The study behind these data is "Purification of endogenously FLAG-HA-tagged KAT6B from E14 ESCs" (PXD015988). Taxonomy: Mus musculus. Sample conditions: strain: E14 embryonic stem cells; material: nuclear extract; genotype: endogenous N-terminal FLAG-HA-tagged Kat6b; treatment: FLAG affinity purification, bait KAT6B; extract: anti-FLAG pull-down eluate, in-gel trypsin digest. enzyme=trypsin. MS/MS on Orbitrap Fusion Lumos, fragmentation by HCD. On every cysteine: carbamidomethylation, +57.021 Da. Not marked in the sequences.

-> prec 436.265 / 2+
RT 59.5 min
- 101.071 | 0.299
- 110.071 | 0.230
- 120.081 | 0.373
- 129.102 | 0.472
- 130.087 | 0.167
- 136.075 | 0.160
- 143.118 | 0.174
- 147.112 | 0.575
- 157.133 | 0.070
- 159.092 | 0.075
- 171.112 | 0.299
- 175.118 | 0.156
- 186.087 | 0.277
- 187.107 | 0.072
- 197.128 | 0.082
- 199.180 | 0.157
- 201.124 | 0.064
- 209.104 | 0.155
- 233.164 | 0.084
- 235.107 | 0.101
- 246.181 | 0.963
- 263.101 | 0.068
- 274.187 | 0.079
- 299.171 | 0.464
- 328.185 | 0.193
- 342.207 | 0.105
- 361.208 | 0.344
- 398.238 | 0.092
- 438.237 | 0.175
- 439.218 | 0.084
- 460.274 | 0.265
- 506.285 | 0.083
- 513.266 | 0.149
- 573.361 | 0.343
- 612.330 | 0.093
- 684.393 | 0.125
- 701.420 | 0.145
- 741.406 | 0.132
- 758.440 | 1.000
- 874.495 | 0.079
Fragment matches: 147.11 (y1 +K) | 246.18 (y2 +V) | 361.21 (y3 +D) | 460.27 (y4 +V) | 573.36 (y5 +L) | 701.42 (y6 +Q) | 758.44 (y7 +G) | 171.11 (b2 +IG) | 299.17 (b3 +Q) | 129.10 (y1-18) | 130.09 (y1-17) | 684.39 (y6-17) | 342.21 (y6-18^2+) | 741.41 (y7-17) | 143.12 (a2) | 186.09 (internal GQ) | 328.19 (internal LVD) | 398.24 (internal GQLV) | 101.07 (imm(Q))
Candidates:
1) IGQLVDVK (confident)
Formula: C39H70N10O12
Theoretical neutral mass: 870.5175 Da
Intensity explained: 71%
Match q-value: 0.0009
Protein match: Protein RRP5 homolog (Pdcd11, Q6NS46)
Location: 635-642
Observed mass: 870.515 Da
Order not shown by the fragments: none